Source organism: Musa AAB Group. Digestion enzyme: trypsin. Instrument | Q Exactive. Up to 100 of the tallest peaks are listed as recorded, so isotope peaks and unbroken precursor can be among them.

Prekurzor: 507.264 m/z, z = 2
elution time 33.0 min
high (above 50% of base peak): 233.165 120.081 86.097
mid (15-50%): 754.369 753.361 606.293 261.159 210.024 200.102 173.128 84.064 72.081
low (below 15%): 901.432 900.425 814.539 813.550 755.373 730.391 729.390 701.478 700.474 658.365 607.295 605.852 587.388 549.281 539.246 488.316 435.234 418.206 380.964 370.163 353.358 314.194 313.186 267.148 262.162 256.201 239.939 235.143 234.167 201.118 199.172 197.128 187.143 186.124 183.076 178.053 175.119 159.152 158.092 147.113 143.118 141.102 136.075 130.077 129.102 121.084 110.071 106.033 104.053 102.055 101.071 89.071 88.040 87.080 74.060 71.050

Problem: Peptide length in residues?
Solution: It has 8 residues.

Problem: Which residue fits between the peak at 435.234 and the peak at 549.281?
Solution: Gap: 114.047 | Match: asparagine (N) | Residue mass: 114.043

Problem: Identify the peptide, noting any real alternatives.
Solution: LFFGNPYR, high, 99%

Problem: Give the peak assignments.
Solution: imm(L/I) 86.097; imm(F) 120.081; imm(F) 13C 121.084; imm(Y) 136.075; y1-17 158.092; y1 175.119; a2 233.165; a2 13C 234.167; b2 261.159; b2 13C 262.162; y3-17 418.206; y3 435.234; y4 549.281; y5 606.293; y5 13C 607.295; y6 753.361; y6 13C 754.369; y6 13C2 755.373; y7 900.425; y7 13C 901.432

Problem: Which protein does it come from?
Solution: Tyrosinase copper-binding domain-containing protein (A0A804JMC8, Musa acuminata), residues 298 to 305 (not unique: other genes encoding it, 2).

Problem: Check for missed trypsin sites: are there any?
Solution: Count: 0.